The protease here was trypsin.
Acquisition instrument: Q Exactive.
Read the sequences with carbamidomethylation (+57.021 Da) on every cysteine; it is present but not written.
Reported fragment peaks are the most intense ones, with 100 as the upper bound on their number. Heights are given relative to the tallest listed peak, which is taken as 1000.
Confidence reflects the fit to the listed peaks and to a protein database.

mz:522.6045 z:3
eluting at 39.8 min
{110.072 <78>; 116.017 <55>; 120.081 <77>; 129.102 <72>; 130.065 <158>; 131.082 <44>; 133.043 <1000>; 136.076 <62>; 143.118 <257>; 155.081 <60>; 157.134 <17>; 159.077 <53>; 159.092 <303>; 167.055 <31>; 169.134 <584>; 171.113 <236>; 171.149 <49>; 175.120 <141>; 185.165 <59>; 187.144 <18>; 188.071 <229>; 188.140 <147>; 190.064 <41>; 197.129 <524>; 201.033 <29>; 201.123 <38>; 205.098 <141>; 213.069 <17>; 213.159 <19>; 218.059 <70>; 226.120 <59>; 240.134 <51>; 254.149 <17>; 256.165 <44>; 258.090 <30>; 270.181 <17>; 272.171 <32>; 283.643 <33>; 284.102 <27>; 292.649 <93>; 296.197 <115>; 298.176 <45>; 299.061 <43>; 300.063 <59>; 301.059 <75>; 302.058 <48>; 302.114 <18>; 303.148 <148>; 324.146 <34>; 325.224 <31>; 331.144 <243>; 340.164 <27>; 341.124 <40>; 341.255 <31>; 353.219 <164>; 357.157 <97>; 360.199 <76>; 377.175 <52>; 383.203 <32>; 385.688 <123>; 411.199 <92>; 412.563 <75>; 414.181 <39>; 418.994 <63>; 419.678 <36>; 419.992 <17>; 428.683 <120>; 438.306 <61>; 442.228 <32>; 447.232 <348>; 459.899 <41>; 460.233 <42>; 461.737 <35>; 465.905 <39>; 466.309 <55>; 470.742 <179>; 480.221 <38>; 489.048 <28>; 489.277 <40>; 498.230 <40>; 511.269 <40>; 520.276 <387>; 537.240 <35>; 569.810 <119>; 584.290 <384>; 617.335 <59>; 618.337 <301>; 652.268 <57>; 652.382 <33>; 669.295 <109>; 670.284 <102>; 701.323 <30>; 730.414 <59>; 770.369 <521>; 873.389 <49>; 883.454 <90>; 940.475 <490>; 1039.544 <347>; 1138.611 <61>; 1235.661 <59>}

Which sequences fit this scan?
* LGCPVVGIWHSGGAR, very high

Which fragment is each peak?
y1 175.120 | y4 360.199 | y5 447.232 | y6 584.290 | y6^2+ 292.649 | y7 770.369 | y7^2+ 385.688 | y8 883.454 | y8^2+ 442.228 | y9 940.475 | y9^2+ 470.742 | y10 1039.544 | y10^2+ 520.276 | y11 1138.611 | y11^2+ 569.810 | y12 1235.661 | y12^2+ 618.337 | y12^3+ 412.563 | y13^3+ 465.905 | b2 171.113 | b3 331.144 | y6-H2O^2+ 283.643 | y7-NH3^2+ 377.175 | y9-H2O^2+ 461.737 | y10-H2O^2+ 511.269 | a2 143.118 | a3 303.148 | PV-CO internal 169.134 | GC-CO internal 190.064 | PV internal 197.129 | GC internal 218.059 | VVG internal 256.165 | CP internal 258.090 | VGI internal 270.181 | PVV internal 296.197 | WH internal 324.146 | PVVG internal 353.219 | CPV internal 357.157 | GCPV internal 414.181 | PVVGIW internal 652.382 | immonium H 110.072 | immonium C(cam) 133.043 | immonium W 159.092